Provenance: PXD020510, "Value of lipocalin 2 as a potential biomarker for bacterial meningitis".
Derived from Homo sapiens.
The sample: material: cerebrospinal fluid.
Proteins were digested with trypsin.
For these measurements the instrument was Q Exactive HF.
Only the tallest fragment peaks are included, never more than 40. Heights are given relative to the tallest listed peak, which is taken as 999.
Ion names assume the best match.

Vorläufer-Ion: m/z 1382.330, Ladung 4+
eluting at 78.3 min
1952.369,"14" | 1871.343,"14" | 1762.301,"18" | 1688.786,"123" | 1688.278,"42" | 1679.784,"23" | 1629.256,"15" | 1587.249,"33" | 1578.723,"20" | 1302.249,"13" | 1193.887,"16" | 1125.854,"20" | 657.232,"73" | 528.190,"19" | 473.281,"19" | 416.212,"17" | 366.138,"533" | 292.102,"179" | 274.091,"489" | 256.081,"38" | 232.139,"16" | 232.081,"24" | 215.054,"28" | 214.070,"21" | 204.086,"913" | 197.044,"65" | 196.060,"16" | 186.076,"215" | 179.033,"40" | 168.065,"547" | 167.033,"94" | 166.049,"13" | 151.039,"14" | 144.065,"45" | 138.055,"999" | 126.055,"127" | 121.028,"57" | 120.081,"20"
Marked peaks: -
Leading candidate: unknown